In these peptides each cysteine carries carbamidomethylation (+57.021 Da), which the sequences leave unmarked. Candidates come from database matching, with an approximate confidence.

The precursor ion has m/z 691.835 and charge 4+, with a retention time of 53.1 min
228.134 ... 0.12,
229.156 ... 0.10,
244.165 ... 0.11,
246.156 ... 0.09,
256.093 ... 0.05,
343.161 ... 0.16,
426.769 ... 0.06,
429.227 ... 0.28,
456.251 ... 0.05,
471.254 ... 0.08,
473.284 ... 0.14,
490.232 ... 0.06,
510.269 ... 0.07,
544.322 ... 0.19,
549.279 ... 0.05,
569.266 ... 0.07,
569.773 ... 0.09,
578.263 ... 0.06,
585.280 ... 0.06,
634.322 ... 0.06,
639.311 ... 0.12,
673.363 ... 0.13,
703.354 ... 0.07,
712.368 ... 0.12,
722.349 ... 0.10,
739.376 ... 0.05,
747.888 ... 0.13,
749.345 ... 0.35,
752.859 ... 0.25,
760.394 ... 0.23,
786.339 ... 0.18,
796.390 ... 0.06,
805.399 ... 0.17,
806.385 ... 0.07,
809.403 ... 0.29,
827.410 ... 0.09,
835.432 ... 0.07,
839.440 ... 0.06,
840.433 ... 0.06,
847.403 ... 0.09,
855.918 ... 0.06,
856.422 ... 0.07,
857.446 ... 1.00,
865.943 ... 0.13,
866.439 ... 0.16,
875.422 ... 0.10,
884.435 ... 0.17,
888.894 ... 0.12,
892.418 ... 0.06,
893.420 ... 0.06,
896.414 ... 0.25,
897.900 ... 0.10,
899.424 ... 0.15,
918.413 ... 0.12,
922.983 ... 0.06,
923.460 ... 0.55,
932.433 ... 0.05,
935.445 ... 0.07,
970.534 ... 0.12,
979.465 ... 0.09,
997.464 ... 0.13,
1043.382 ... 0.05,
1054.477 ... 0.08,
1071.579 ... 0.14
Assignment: KLNDYDFTGTDAGASHTIPSEAGQIR (confidence 0.99)
Modifications: none | Chemical formula: C118H182N34O43 | Calculated monoisotopic mass: 2763.3100 Da | Explained intensity: 58% | Protein's organism: Ectocarpus siliculosus | Precursor neutral mass: 2763.311 Da | Peptide ends: one end was not made by the enzyme
Labelled peaks:
228.134: int(LN)
343.161: int(LND)
429.227: y8²⁺
471.254: b4
473.284: y4
490.232: b8-H2O²⁺
544.322: y5
569.266: b10-H2O²⁺
578.263: b10²⁺
634.322: b5
673.363: y6
712.368: y14²⁺
739.376: y15-NH3²⁺
747.888: y15²⁺
749.345: b6
760.394: y7
796.390: y16-H2O²⁺
805.399: y16²⁺
839.440: y8-H2O
847.403: y17-NH3²⁺
855.918: y17²⁺
856.422: y17²⁺ 13C
857.446: y8
875.422: y18-H2O²⁺
884.435: y18²⁺
888.894: b17-H2O²⁺
896.414: b7
897.900: b17²⁺
970.534: y9
997.464: b8
1054.477: b9
1071.579: y10

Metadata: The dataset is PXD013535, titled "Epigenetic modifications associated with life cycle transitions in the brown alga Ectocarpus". Species: Ectocarpus siliculosus. Experimental condition: strain: Ec32; material: histones from isolated nuclei; extract: acid-extracted histones, SDS-PAGE gel band, protease digest. Proteins were digested with trypsin. How were the spectra acquired? On Q Exactive HF-X, using HCD.